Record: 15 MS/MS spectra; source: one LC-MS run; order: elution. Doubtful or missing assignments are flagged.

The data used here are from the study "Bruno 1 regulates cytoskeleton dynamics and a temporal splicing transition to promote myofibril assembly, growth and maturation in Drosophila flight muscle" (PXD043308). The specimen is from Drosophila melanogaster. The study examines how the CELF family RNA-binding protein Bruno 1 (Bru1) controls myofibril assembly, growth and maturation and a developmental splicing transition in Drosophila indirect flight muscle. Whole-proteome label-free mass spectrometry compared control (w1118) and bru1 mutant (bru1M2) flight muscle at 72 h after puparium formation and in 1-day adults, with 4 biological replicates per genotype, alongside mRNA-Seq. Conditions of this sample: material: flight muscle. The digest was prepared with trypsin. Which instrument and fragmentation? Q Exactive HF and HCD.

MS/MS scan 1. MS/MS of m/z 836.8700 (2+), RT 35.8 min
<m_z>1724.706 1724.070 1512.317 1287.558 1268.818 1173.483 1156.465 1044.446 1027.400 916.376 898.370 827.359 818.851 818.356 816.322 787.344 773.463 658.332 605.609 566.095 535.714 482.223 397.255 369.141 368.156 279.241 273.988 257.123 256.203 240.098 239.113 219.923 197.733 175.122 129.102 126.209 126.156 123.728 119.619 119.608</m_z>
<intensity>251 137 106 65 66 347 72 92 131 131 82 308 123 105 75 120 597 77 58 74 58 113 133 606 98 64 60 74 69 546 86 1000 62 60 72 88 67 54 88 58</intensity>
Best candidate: QQEIEQEC[Carbamidomethyl]DDHIK via the M+1 peak
How sure: confident
Source protein: E3 ubiquitin-protein ligase CHIP (STUB1, Q9XYW6)
Organism: Drosophila melanogaster
Precursor neutral mass: 1671.725 Da (M+1 peak)
Assigned peaks:
| m/z | ion |
|---|---|
| 369.141 | b_3-NH3+ |
| 240.098 | b_2-NH3+ |
| 1173.483 | y_9+ |
| 827.359 | prec-H2O++ |
| 397.255 | y_3+ |
| 916.376 | y_7+ |
| 1027.400 | b_8-H2O+ |
| 787.344 | y_6+ |
| 482.223 | b_4-NH3+ |
| 368.156 | b_3-H2O+ |
| 1044.446 | y_8+ |
| 239.113 | b_2-H2O+ |
| 898.370 | y_7-H2O+ |
| 257.123 | b_2+ |
| 1156.465 | y_9-NH3+ |
| 129.102 | y_1-H2O+ |

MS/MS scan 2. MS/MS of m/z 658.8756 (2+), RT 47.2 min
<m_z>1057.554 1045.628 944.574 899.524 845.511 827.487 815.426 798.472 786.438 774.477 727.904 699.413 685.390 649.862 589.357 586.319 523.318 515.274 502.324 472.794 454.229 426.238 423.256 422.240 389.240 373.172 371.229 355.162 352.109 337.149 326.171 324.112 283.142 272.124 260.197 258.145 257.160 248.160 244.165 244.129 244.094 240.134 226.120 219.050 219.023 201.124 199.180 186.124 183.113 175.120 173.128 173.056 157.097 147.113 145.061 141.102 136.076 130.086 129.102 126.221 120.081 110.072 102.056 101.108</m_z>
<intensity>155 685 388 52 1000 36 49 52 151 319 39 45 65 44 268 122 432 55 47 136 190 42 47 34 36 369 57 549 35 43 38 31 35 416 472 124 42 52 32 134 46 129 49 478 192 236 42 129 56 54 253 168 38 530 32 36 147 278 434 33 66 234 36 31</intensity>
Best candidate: DGVTVAK[Carbamidomethyl]SIELK
How sure: fairly confident
Mass error: +1.5 ppm
Source protein: Heat shock protein 60A (Hsp60A, O02649)
Organism: Drosophila melanogaster
Precursor neutral mass: 1315.737 Da
Assigned peaks:
| m/z | ion |
|---|---|
| 845.511 | y_7+ |
| 1045.628 | y_9+ |
| 355.162 | b_4-H2O+ |
| 147.113 | y_1+ |
| 260.197 | y_2+ |
| 129.102 | y_1-H2O+ |
| 523.318 | y_9++ |
| 272.124 | b_3+ |
| 944.574 | y_8+ |
| 373.172 | b_4+ |
| 774.477 | y_6+ |
| 130.086 | y_1-NH3+ |
| 589.357 | y_5+ |
| 173.128 | internal VT-CO |
| 201.124 | internal VT |
| 454.229 | b_5-H2O+ |
| 173.056 | b_2+ |
| 1057.554 | b_10+ |
| 472.794 | y_8++ |
| 244.129 | a_3+ |
| 240.134 | internal GVT-H2O |
| 258.145 | internal GVT |
| 371.229 | y_3-H2O+ |
| 183.113 | internal VT-H2O |
| 815.426 | b_8+ |
| 423.256 | y_7++ |
| 502.324 | y_4+ |
| 257.160 | internal AK[Carbamidomethyl] |
| 157.097 | internal GV |
| 102.056 | E immonium |
| 389.240 | y_3+ |
| 145.061 | a_2+ |
| 101.108 | K immonium |

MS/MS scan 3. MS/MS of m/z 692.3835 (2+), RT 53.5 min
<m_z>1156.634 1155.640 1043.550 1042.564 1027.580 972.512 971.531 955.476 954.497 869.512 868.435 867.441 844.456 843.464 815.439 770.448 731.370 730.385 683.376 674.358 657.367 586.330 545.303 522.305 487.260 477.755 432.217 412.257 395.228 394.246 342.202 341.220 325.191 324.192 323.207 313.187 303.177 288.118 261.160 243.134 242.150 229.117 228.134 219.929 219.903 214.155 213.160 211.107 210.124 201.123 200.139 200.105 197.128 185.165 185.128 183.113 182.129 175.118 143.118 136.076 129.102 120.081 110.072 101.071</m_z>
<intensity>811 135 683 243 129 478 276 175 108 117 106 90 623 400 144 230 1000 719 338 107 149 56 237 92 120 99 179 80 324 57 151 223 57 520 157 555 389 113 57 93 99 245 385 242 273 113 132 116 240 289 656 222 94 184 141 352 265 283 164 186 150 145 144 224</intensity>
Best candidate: QVLAQIGQ[Deamidated]IEQR
How sure: confident
Mass error: +0.5 ppm
Source protein: Fat-body protein 1 (Fbp1, Q04691)
Organism: Drosophila melanogaster
Precursor neutral mass: 1382.752 Da
Assigned peaks:
| m/z | ion |
|---|---|
| 731.370 | y_6+ |
| 1156.634 | y_10+ |
| 1043.550 | y_9+ |
| 200.139 | a_2+ |
| 844.456 | y_7+ |
| 313.187 | internal LAQ |
| 324.192 | b_3-NH3+ |
| 972.512 | y_8+ |
| 303.177 | y_2+ |
| 228.134 | b_2+ |
| 683.376 | prec-H2O++ |
| 395.228 | b_4-NH3+ |
| 175.118 | y_1+ |
| 210.124 | b_2-H2O+ |
| 545.303 | y_4+ |
| 101.071 | a_1+ |
| 341.220 | b_3+ |
| 200.105 | internal AQ |
| 185.165 | internal VL-CO |
| 432.217 | y_3+ |
| 955.476 | y_8-NH3+ |
| 323.207 | b_3-H2O+ |
| 185.128 | internal LA |
| 213.160 | internal VL |
| 211.107 | b_2-NH3+ |
| 214.155 | internal QI-CO |
| 954.497 | y_8-H2O+ |
| 674.358 | y_5+ |
| 477.755 | y_8-H2O++ |
| 242.150 | internal QI |
| 243.134 | internal Q[Deamidated]I |
| 522.305 | b_5-H2O+ |
| 412.257 | b_4+ |
| 394.246 | b_4-H2O+ |

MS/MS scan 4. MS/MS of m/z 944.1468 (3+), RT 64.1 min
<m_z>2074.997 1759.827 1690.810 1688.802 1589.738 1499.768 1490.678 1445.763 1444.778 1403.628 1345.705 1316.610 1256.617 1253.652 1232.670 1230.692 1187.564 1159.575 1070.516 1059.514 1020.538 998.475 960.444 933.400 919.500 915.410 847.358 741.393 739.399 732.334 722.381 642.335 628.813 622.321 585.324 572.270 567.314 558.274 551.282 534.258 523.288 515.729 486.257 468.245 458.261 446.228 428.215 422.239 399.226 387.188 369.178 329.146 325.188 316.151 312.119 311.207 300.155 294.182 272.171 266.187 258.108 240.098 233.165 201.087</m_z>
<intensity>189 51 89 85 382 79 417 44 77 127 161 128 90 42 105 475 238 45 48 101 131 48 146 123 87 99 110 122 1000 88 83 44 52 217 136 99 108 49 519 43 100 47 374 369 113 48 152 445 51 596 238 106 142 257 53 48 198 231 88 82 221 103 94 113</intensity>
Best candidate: GEHHYHTAPIIQ[Deamidated]VDPLTQEFVQLR via the M+1 peak
How sure: leaning
Lower-ranked matches: GEHHYHTAPIIQVDPLTQEFVQLR via the M+2 peak, doubtful
Precursor neutral mass: 2829.419 Da (M+1 peak)
Assigned peaks under the best match:
| m/z | ion |
|---|---|
| 1230.692 | y_10+ |
| 1345.705 | y_11+ |
| 1020.538 | y_8+ |
| 933.400 | b_8+ |
| 567.314 | y_9++ |
| 572.270 | b_10++ |
| 1256.617 | b_11+ |
| 919.500 | y_7+ |
| 1444.778 | y_12+ |
| 628.813 | b_11++ |
| 515.729 | b_9++ |
| 1253.652 | y_21++ |

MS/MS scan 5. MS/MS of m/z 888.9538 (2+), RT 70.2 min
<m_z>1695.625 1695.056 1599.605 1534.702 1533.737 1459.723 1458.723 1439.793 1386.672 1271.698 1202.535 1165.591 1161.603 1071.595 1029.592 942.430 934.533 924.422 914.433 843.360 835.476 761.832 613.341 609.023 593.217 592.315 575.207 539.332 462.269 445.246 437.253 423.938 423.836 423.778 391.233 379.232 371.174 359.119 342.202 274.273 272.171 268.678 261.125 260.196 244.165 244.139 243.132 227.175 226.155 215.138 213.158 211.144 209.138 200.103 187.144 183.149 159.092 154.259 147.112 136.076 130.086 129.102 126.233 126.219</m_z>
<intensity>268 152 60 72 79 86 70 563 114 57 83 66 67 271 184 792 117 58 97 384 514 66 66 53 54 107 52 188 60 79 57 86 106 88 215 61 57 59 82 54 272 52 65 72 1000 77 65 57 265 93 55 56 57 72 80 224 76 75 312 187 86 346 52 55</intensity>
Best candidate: AGDDFSIHVPYLAFPK
How sure: confident
Mass error: +2.7 ppm
Source protein: Bent, isoform F (bt, D1YSG0)
Organism: Drosophila melanogaster
Precursor neutral mass: 1775.893 Da
Assigned peaks:
| m/z | ion |
|---|---|
| 244.165 | y_2+ |
| 942.430 | b_9+ |
| 835.476 | y_7+ |
| 843.360 | b_8+ |
| 129.102 | y_1-H2O+ |
| 147.112 | y_1+ |
| 1071.595 | y_9+ |
| 226.155 | y_2-H2O+ |
| 391.233 | y_3+ |
| 136.076 | Y immonium |
| 934.533 | y_8+ |
| 1386.672 | b_13+ |
| 592.315 | internal PYLAF |
| 914.433 | a_9+ |
| 130.086 | y_1-NH3+ |
| 1202.535 | b_11+ |
| 445.246 | y_4-NH3+ |
| 1533.737 | b_14+ |
| 261.125 | internal PY |
| 462.269 | y_4+ |
| 359.119 | b_4+ |
| 924.422 | b_9-H2O+ |
| 1271.698 | y_11+ |
| 593.217 | b_6+ |
| 575.207 | b_6-H2O+ |

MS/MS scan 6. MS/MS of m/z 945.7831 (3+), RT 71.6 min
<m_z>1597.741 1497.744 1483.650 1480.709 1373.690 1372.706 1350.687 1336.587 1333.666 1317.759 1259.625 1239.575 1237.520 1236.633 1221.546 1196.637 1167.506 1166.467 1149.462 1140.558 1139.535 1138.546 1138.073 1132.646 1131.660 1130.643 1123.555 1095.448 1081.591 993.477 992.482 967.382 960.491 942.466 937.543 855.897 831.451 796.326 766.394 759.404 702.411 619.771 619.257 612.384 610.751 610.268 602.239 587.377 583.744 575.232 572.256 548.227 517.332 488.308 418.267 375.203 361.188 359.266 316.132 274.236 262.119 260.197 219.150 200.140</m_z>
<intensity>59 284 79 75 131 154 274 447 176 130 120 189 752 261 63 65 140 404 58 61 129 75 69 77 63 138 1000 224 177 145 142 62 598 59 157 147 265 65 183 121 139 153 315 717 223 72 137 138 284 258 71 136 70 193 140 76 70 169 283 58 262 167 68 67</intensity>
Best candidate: DSDNQVHGNGAAAVFNLYEEDVEVIK via the M+2 peak
How sure: confident
Source protein: 205 kDa microtubule-associated protein (Map205, P23226)
Organism: Drosophila melanogaster
Precursor neutral mass: 2834.327 Da (M+2 peak)
Assigned peaks:
| m/z | ion |
|---|---|
| 1123.555 | y_9+ |
| 1237.520 | b_13+ |
| 960.491 | y_8+ |
| 1336.587 | b_14+ |
| 1166.467 | b_12+ |
| 619.257 | b_13++ |
| 583.744 | b_12++ |
| 1497.744 | y_12+ |
| 1350.687 | y_11+ |
| 831.451 | y_7+ |
| 262.119 | internal FN |
| 1236.633 | y_10+ |
| 575.232 | b_12-NH3++ |
| 1095.448 | b_11+ |
| 610.751 | b_13-NH3++ |
| 488.308 | y_4+ |
| 1333.666 | y_11-NH3+ |
| 359.266 | y_3+ |
| 260.197 | y_2+ |
| 855.897 | b_17++ |
| 702.411 | y_6+ |
| 587.377 | y_5+ |
| 548.227 | b_11++ |
| 1483.650 | b_15+ |
| 375.203 | internal FNL |
| 1480.709 | y_12-NH3+ |
| 610.268 | b_13-H2O++ |
| 361.188 | internal VFN |
| 796.326 | b_7+ |
| 967.382 | b_9+ |
| 942.466 | y_8-H2O+ |
| 1149.462 | b_12-NH3+ |

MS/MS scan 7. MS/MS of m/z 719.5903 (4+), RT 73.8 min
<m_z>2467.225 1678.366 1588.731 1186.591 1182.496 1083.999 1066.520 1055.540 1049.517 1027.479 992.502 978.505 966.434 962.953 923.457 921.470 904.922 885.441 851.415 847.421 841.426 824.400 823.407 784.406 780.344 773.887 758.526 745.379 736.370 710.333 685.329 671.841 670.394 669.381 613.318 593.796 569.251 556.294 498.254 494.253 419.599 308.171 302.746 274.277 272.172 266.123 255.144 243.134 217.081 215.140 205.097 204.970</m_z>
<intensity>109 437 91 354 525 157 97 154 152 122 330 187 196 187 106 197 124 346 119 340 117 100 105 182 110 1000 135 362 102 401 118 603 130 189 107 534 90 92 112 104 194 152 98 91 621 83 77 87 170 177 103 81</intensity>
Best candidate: TDWGHLLEDDFGFGVH[Carbamidomethyl]AHDLFHPR
How sure: leaning
Lower-ranked matches: TDWGHLLEDDFGFGVHAH[Carbamidomethyl]DLFHPR, doubtful
Precursor neutral mass: 2874.332 Da
Assigned peaks under the best match:
| m/z | ion |
|---|---|
| 773.887 | y_13++ |
| 272.172 | y_2+ |
| 671.841 | y_11++ |
| 593.796 | y_9++ |
| 1182.496 | b_10+ |
| 710.333 | b_6+ |
| 745.379 | y_12++ |
| 1186.591 | y_9+ |
| 847.421 | y_14++ |
| 992.502 | y_8+ |
| 921.470 | y_7+ |
| 669.381 | y_5+ |
| 784.406 | y_6+ |
| 215.140 | internal LE-CO |
| 217.081 | b_2+ |
| 308.171 | internal GHL |
| 904.922 | y_15++ |
| 823.407 | b_7+ |
| 494.253 | internal WGHL |
| 205.097 | internal FG |
| 736.370 | y_12-H2O++ |
| 556.294 | y_4+ |
| 243.134 | internal LE |
| 266.123 | internal H[Carbamidomethyl]A |
| 255.144 | y_2-NH3+ |

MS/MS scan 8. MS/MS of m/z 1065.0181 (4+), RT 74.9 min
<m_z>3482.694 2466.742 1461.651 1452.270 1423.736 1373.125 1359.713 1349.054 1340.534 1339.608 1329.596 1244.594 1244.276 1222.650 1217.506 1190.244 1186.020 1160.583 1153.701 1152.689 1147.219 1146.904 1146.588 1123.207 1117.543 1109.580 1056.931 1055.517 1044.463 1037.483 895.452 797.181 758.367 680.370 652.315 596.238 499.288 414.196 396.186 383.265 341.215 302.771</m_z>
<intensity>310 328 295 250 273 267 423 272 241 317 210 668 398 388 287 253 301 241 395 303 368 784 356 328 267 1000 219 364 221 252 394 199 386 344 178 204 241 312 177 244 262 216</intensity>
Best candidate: LENGLYEAGFFINDEHSPENIYGSSIHLTIADQSYALK via the M+1 peak
How sure: tentative
Precursor neutral mass: 4256.043 Da (M+1 peak)
Assigned peaks:
| m/z | ion |
|---|---|
| 1109.580 | y_10+ |
| 1359.713 | y_12+ |
| 895.452 | y_8+ |
| 1222.650 | y_11+ |
| 680.370 | y_12++ |
| 414.196 | b_4+ |
| 1160.583 | y_21++ |
| 396.186 | b_4-H2O+ |

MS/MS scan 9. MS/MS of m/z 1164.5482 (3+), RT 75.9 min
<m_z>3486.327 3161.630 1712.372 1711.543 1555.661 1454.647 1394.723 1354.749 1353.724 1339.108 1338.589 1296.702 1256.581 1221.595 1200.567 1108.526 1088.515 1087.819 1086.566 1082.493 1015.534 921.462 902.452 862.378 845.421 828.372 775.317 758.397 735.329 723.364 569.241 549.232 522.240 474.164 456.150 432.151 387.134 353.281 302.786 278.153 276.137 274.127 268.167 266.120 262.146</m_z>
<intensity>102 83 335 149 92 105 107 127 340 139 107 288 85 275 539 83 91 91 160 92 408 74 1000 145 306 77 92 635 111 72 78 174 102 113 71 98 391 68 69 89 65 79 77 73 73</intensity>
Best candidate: YGGGDVPEPLSNYM[Oxidation]DAQYYGPIAIGSPPQNFR via the M+2 peak
How sure: fairly confident
Source protein: Cathepsin D (cathD, Q7K485)
Organism: Drosophila melanogaster
Precursor neutral mass: 3490.623 Da (M+2 peak)
Assigned peaks:
| m/z | ion |
|---|---|
| 902.452 | y_8+ |
| 758.397 | y_6+ |
| 1200.567 | y_21-H2O++ |
| 1015.534 | y_9+ |
| 1353.724 | y_13+ |
| 845.421 | y_7+ |
| 1296.702 | y_12+ |
| 549.232 | b_6+ |
| 1086.566 | y_10+ |
| 432.151 | b_5-H2O+ |
| 775.317 | b_8+ |
| 268.167 | internal GPI |

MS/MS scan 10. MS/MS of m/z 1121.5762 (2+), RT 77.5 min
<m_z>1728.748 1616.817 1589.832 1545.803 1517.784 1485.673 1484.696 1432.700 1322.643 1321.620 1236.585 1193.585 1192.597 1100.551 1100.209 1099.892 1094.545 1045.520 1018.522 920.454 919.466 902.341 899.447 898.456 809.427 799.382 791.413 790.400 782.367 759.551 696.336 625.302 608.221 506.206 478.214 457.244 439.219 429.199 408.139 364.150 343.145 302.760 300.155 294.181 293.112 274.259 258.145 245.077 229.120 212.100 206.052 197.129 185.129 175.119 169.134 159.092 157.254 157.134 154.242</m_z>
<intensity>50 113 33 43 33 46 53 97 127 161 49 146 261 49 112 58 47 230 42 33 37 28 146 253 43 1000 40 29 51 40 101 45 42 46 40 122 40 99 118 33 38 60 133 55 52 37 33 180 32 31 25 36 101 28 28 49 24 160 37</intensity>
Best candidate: RLELYDEVMSPVIAWYEK via the M+1 peak
How sure: fairly confident
Source protein: GTP:AMP phosphotransferase, mitochondrial (Ak3, Q9VGU6)
Organism: Drosophila melanogaster
Precursor neutral mass: 2241.138 Da (M+1 peak)
Assigned peaks:
| m/z | ion |
|---|---|
| 1616.817 | b_14+ |
| 696.336 | y_5+ |
| 1432.700 | b_12+ |
| 1236.585 | b_10+ |
| 159.092 | W immonium |
| 625.302 | y_4+ |
| 1545.803 | b_13+ |
| 809.427 | y_6+ |
| 1018.522 | b_8+ |
| 791.413 | y_6-H2O+ |
| 439.219 | y_3+ |
| 919.466 | b_7+ |
| 258.145 | y_2-H2O+ |
| 790.400 | b_6+ |

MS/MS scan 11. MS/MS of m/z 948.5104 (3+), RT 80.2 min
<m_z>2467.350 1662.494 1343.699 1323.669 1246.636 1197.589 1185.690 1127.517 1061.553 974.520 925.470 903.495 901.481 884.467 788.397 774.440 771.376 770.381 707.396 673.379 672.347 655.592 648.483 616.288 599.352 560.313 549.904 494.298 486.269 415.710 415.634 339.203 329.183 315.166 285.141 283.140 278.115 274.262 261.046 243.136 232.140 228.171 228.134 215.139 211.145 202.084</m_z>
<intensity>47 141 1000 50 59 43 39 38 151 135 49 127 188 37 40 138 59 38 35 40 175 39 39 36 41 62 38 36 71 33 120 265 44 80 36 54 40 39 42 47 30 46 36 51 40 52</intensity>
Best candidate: SNLVGM[Oxidation]GIIPLQFLPGQSAETLNLTGR via the M+1 peak
How sure: fairly confident
Precursor neutral mass: 2842.509 Da (M+1 peak)
Assigned peaks:
| m/z | ion |
|---|---|
| 1343.699 | y_13+ |
| 339.203 | internal PLQ |
| 901.481 | b_9+ |
| 672.347 | y_13++ |
| 1061.553 | y_10+ |
| 774.440 | y_7+ |
| 974.520 | y_9+ |
| 903.495 | y_8+ |
| 315.166 | b_3+ |
| 486.269 | internal PLQF |
| 560.313 | y_5+ |
| 771.376 | b_8-NH3+ |
| 1246.636 | y_12+ |
| 283.140 | internal PGQ |
| 202.084 | b_2+ |
| 215.139 | internal TL |
| 329.183 | internal TLN |
| 599.352 | internal PLQFL |
| 788.397 | b_8+ |
| 211.145 | internal IP |
| 770.381 | b_8-H2O+ |
| 884.467 | b_9-NH3+ |
| 228.134 | internal NL |
| 232.140 | y_2+ |

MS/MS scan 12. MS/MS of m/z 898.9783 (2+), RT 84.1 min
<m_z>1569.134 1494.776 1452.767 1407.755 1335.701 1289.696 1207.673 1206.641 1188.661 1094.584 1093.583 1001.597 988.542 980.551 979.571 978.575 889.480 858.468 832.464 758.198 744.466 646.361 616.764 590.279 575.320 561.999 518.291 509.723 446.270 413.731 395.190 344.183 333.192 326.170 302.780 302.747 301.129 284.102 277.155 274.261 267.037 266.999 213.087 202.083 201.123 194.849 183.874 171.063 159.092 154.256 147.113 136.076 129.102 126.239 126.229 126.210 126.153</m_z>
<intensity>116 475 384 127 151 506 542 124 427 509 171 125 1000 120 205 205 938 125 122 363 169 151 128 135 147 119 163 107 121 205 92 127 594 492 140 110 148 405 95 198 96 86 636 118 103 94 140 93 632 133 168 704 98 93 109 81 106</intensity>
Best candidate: ETLYTSIVGSVAEIWK via the M+1 peak
How sure: confident
Source protein: LD43650p (Mtch, Q9V3Y4)
Organism: Drosophila melanogaster
Precursor neutral mass: 1795.942 Da (M+1 peak)
Assigned peaks:
| m/z | ion |
|---|---|
| 988.542 | y_9+ |
| 889.480 | y_8+ |
| 136.076 | Y immonium |
| 213.087 | b_2-H2O+ |
| 159.092 | W immonium |
| 333.192 | y_2+ |
| 1289.696 | y_12+ |
| 326.170 | b_3-H2O+ |
| 1188.661 | y_11+ |
| 1452.767 | y_13+ |
| 147.113 | y_1+ |
| 646.361 | y_5+ |
| 575.320 | y_4+ |
| 590.279 | b_5-H2O+ |
| 344.183 | b_3+ |
| 832.464 | y_7+ |
| 446.270 | y_3+ |
| 201.123 | internal SI |
| 129.102 | y_1-H2O+ |
| 277.155 | internal LY |

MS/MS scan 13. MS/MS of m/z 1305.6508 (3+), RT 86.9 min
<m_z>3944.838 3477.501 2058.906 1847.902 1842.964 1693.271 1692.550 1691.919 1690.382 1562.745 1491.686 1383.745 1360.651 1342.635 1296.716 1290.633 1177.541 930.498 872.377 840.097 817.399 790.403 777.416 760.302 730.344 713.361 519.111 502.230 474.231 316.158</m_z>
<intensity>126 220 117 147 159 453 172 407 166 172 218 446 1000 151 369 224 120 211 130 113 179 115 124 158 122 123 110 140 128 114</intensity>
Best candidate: FAELDIQIPVQEPISAMLAGN[Deamidated]LAMPAEGSLC[Carbamidomethyl]STPSVR via the M+1 peak
How sure: tentative
Lower-ranked matches: FAELDIQIPVQ[Deamidated]EPISAMLAGNLAMPAEGSLC[Carbamidomethyl]STPSVR via the M+1 peak, doubtful; FAELDIQIPVQEPISAMLAGNLAMPAEGSLC[Carbamidomethyl]STPSVR via the M+2 peak, doubtful
Precursor neutral mass: 3913.931 Da (M+1 peak)
Assigned peaks under the best match:
| m/z | ion |
|---|---|
| 1360.651 | y_13+ |
| 1491.686 | y_14+ |
| 930.498 | b_8+ |
| 817.399 | b_7+ |
| 1562.745 | y_15+ |
| 1342.635 | y_13-H2O+ |

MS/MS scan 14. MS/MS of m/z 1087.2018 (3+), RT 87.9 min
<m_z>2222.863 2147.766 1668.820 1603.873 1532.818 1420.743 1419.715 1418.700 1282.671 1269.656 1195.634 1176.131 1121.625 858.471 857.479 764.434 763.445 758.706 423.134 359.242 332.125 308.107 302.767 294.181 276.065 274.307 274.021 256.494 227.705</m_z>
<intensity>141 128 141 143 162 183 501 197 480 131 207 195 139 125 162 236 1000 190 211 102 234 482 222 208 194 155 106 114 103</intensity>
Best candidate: FC[Carbamidomethyl]DPTTGEYLDLIEAIHSGFIDPATTVFK via the M+2 peak
How sure: fairly confident
Source protein: Short stop, isoform H (shot, A1Z9J3)
Organism: Drosophila melanogaster
Precursor neutral mass: 3258.584 Da (M+2 peak)
Assigned peaks:
| m/z | ion |
|---|---|
| 763.445 | y_7+ |
| 1419.715 | y_13+ |
| 308.107 | b_2+ |
| 1282.671 | y_12+ |
| 423.134 | b_3+ |
| 294.181 | y_2+ |
| 1195.634 | y_11+ |
| 276.065 | internal C[Carbamidomethyl]D |
| 1532.818 | y_14+ |
| 1603.873 | y_15+ |

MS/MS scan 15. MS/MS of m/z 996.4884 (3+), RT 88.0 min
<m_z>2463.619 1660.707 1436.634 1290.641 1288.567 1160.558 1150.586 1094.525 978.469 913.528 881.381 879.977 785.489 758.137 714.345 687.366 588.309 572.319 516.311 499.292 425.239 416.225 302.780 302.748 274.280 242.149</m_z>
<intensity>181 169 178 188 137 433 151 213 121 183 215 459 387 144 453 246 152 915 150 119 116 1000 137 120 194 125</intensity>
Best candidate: ATAGEANVPFITVSGSEFLEM[Oxidation]FVGVGPSR via the M+2 peak
How sure: tentative
Lower-ranked matches: ATAGEAN[Deamidated]VPFITVSGSEFLEM[Oxidation]FVGVGPSR via the M+1 peak, doubtful
Precursor neutral mass: 2986.443 Da (M+2 peak)
Assigned peaks under the best match:
| m/z | ion |
|---|---|
| 416.225 | y_4+ |
| 572.319 | y_6+ |
| 714.345 | b_8+ |
| 1094.525 | y_10+ |